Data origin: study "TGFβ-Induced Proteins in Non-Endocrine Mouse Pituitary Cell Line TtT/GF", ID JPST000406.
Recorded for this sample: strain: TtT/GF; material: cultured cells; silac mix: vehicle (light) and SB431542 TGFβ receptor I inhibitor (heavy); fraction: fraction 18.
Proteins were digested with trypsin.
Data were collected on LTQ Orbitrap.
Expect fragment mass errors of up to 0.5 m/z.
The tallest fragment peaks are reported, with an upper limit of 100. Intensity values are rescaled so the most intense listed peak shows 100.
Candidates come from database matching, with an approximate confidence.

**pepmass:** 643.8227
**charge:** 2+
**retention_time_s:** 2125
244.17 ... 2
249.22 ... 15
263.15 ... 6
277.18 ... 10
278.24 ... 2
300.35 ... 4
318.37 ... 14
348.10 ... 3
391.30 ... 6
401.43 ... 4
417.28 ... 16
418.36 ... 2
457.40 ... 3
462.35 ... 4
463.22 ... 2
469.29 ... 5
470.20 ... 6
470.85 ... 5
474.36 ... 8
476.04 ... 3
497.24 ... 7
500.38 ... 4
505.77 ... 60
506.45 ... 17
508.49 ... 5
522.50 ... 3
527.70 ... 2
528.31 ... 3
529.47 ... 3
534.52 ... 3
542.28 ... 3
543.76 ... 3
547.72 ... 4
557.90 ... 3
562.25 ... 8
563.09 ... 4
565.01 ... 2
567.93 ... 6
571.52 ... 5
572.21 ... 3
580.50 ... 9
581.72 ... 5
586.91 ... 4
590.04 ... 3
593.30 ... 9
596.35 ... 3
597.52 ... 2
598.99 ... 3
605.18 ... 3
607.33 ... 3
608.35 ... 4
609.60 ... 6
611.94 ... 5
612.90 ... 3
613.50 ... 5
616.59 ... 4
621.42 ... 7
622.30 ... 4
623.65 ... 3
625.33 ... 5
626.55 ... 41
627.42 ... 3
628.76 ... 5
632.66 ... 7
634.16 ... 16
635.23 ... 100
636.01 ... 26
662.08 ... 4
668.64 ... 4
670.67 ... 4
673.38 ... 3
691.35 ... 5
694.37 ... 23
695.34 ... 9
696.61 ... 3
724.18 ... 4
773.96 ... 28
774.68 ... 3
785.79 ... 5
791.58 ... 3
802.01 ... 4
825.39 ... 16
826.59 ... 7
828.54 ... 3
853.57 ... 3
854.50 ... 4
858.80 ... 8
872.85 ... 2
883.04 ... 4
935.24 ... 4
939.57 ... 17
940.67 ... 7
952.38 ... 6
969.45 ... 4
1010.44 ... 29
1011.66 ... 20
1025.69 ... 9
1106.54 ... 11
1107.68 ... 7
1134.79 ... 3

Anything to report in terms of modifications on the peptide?
Yep: a heavy SILAC label on R10.

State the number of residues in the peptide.
10 residues in total.

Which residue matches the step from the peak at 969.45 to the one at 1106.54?
The interval measures 137.09 and matches histidine (H), residue mass 137.06.

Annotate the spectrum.
318.37 -> y2 | 417.28 -> y3 | 580.50 -> y4 | 694.37 -> y5 | 825.39 -> y6 | 939.57 -> y7 | 1010.44 -> y8 | 505.77 -> y8++ | 277.18 -> b2 | 462.35 -> b4 | 593.30 -> b5 | 969.45 -> b8 | 1106.54 -> b9 | 249.22 -> a2 | 635.23 -> precursor-H2O++ | 418.36 -> y3 iso1 | 695.34 -> y5 iso1 | 940.67 -> y7 iso1 | 1107.68 -> b9 iso1

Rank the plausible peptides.
YLANMNYVHR[Label:13C(6)], 99%

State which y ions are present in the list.
y2, y3, y4, y5, y6, y7 and y8.

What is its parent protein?
Ephrin type-A receptor 2 (Epha2, Q03145), residues 730 to 739.

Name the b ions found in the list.
b2, b4, b5, b8 and b9.